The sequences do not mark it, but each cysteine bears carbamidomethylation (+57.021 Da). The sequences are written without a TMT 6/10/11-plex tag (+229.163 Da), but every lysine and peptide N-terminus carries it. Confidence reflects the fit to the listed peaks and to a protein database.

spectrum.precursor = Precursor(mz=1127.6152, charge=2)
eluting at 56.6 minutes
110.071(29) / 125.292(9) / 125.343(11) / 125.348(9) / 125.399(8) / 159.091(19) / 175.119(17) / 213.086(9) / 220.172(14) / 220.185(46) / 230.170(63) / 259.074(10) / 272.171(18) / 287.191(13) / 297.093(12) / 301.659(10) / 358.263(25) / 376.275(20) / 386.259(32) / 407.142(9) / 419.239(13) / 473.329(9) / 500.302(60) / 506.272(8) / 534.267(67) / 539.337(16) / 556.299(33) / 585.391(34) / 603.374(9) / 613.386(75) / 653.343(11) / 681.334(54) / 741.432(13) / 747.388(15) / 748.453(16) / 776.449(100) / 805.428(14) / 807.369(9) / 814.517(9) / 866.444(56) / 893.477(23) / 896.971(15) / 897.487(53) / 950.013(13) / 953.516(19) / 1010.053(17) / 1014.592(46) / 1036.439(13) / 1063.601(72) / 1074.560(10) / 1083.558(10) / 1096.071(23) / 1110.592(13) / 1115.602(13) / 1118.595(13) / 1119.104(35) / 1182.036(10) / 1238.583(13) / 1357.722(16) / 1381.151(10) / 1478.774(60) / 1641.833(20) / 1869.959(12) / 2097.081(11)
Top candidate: GVNIYPGQIADVLEHFPR
Posterior probability: 99%
PTMs: only the fixed ones; Formula: C101[13C]4H161N26[15N]O28; Calculated monoisotopic mass: 2253.2109 Da; Mass error: +2.2 ppm; Bond coverage: 11 of 17; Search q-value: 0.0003; Taxon: Oceanidesulfovibrio marinus
Interpreted peaks: 110.07 = immonium H | 175.12 = y1+ | 230.17 = cleaved tag | 272.17 = y2+ | 287.19 = b1+ | 358.26 = a2+ | 386.26 = b2+ | 419.24 = y3+ | 500.30 = b3+ | 556.30 = y4+ | 585.39 = a4+ | 613.39 = b4+ | 748.45 = a5+ | 776.45 = b5+ | 897.49 = y7+ | 1083.56 = y9+ | 1118.60 = precursor-H2O++ | 1119.10 = precursor-NH3++ | 1357.72 = b11+ | 1478.77 = y13+ | 1641.83 = y14+

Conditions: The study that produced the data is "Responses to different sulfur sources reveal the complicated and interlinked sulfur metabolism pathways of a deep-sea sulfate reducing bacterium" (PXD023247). The sample is from Oceanidesulfovibrio marinus. Recorded for this sample: run type: fraction series; strain: CS1; material: cells. Digestion of the proteins employed trypsin. The measurements used Q Exactive Plus as the mass spectrometer and HCD for fragmentation.